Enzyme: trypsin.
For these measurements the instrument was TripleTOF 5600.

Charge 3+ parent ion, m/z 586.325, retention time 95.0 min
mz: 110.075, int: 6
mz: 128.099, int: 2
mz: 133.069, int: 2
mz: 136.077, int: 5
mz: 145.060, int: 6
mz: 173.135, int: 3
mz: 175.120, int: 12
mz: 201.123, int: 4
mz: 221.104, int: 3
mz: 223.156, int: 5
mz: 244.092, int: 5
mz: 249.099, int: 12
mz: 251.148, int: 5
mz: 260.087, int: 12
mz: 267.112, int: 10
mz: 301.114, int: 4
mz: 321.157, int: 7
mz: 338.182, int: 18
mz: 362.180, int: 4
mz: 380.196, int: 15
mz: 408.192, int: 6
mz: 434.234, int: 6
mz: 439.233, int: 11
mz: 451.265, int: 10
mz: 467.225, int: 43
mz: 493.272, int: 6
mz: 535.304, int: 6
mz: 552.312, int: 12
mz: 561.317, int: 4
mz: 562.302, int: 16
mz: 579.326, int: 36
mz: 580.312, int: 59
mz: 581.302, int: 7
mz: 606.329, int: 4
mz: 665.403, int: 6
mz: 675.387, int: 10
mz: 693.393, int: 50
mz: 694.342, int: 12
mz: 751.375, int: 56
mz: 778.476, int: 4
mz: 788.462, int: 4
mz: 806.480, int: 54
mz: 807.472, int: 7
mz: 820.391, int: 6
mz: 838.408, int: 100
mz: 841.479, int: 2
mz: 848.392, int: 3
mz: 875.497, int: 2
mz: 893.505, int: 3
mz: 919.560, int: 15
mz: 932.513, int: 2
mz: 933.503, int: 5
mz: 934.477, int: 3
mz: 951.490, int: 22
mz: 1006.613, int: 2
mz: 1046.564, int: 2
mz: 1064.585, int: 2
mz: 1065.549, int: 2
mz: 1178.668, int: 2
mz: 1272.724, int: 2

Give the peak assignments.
{"Imm-Y": 136.077, "int SG": 145.060, "y1": 175.120, "b2": 201.123, "int DQ": 244.092, "int SGD": 260.087, "int GDQ": 301.114, "y2-NH3": 321.157, "y2": 338.182, "int IEH-H2O": 362.180, "int IEH": 380.196, "y3-NH3": 434.234, "a4": 439.233, "y3": 451.265, "b4": 467.225, "a5": 552.312, "y4-H2O": 561.317, "b5-H2O": 562.302, "y4": 579.326, "b5": 580.312, "a6": 665.403, "b6-H2O": 675.387, "b6": 693.393, "y5": 694.342, "y6": 751.375, "b7-H2O": 788.462, "b7": 806.480, "y7-H2O": 820.391, "y7": 838.408, "b8": 919.560, "y8-NH3": 934.477, "y8": 951.490, "y9-H2O": 1046.564, "y9": 1064.585, "y11-H2O": 1272.724}

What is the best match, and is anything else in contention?
SIEHILILSGDQLYR
Certainty: firm